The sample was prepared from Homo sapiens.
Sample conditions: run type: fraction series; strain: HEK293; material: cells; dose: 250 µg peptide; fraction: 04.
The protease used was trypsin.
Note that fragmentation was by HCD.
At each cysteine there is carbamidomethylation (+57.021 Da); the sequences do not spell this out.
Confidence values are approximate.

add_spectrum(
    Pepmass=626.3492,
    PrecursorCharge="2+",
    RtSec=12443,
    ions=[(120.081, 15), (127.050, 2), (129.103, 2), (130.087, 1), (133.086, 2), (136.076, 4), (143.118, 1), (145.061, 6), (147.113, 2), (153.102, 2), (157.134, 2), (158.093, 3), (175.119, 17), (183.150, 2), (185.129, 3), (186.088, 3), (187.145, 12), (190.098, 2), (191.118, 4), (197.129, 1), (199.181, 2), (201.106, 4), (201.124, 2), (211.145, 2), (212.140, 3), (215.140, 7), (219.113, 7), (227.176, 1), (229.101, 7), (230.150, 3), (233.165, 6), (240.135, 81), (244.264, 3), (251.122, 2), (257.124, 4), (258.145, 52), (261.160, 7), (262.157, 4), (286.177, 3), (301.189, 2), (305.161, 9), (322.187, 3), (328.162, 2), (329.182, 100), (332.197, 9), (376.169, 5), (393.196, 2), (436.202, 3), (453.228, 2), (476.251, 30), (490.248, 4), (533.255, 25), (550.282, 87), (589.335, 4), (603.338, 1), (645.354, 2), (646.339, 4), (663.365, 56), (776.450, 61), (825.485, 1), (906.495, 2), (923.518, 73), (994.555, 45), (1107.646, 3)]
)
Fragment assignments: 120.081 (imm. F) | 145.061 (b_1) | 157.134 (int(IA-CO)) | 158.093 (y_1-NH3) | 175.119 (y_1) | 183.150 (int(LP-CO)) | 185.129 (int(IA)) | 191.118 (int(AF-CO)) | 199.181 (int(LL-CO)) | 201.106 (int(PM-CO)) | 211.145 (int(LP)) | 219.113 (int(AF)) | 227.176 (int(LL)) | 229.101 (int(PM)) | 230.150 (a_2) | 233.165 (int(FL-CO)) | 240.135 (b_2-H2O) | 258.145 (b_2) | 261.160 (int(FL)) | 301.189 (a_3) | 305.161 (y_2-NH3) | 322.187 (y_2) | 329.182 (b_3) | 332.197 (int(IAF)) | 376.169 (int(PMF)) | 436.202 (y_3-NH3) | 453.228 (y_3) | 476.251 (b_4) | 533.255 (y_4-NH3) | 550.282 (y_4) | 589.335 (b_5) | 646.339 (y_5-NH3) | 663.365 (y_5) | 776.450 (y_6) | 906.495 (y_7-NH3) | 923.518 (y_7) | 994.555 (y_8) | 1107.646 (y_9)
Peptide call: [Carbamyl]-TIAFLLPMFR
Confidence in the match: 99%
Not ruled out: none found
Chemical formula: C60H94N14O13S
Precursor error: -0.6 ppm
Backbone bonds with an ion: 9 of 9
From protein: Probable ATP-dependent RNA helicase DDX46 (DDX46, Q7L014)
Protein positions: 423-432
Order not fixed by the main ion series: none